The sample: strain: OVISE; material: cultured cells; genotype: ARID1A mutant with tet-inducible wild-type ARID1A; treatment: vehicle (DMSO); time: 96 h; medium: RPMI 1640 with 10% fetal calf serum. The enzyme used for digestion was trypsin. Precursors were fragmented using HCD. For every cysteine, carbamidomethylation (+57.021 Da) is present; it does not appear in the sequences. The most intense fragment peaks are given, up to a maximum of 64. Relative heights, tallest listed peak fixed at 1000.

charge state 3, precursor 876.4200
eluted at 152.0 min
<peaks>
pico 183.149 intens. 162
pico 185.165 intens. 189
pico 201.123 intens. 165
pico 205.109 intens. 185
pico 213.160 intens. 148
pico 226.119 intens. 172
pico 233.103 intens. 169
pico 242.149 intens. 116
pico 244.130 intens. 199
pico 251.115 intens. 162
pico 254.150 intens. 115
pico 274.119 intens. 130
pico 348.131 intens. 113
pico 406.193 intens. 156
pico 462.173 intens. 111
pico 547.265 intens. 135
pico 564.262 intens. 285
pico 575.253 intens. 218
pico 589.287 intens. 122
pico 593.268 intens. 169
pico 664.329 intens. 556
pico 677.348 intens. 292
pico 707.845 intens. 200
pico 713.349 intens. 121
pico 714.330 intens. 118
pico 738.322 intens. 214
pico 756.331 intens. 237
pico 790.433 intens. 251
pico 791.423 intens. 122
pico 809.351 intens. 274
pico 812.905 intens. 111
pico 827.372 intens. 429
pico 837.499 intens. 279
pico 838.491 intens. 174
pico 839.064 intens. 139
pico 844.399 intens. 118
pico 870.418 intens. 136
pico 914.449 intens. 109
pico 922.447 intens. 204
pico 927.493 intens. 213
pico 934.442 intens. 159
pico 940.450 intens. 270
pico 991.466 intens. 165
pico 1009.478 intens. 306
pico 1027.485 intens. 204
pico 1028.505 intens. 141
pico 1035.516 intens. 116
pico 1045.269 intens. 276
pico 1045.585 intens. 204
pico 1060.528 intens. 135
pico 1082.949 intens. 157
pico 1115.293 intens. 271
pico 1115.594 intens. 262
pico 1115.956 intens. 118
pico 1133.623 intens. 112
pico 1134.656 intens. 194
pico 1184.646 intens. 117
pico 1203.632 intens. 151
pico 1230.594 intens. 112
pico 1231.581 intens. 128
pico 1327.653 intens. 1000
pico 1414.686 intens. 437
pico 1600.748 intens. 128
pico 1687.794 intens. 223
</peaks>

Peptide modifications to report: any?
Reportable modification: yes; acetylation on the N-terminus.

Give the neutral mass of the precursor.
2626.238 Da, the result of (m/z minus 1.00728) times 3.

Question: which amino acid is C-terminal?
The residue is lysine (K).

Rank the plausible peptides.
[Acetyl]-AHDGGIYAISWSPDSTHLLSASGDK [99%]

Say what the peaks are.
  406.193 y4
  564.262 y6
  677.348 y7
  790.433 y8
  927.493 y9
  1230.594 y12
  1327.653 y13
  664.329 y13²⁺
  1414.686 y14
  707.845 y14²⁺
  1600.748 y15
  1687.794 y16
  844.399 y16²⁺
  251.115 b2
  593.268 b6
  756.331 b7
  827.372 b8
  940.450 b9
  1027.485 b10
  244.130 y2-H2O
  274.119 y6-NH3²⁺
  233.103 b2-H2O
  348.131 b3-H2O
  462.173 b5-H2O
  575.253 b6-H2O
  738.322 b7-H2O
  809.351 b8-H2O
  922.447 b9-H2O
  1009.478 b10-H2O
  870.418 p-H2O³⁺
  201.123 internal-IS

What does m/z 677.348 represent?
The peak at m/z 677.348 is the ion y7, which here means the last 7 residues (LSASGDK), charge 1+.

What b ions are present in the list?
b2, b6, b7, b8, b9 and b10.

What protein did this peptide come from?
WD repeat-containing protein 1 (WDR1, O75083), residues 232 to 256.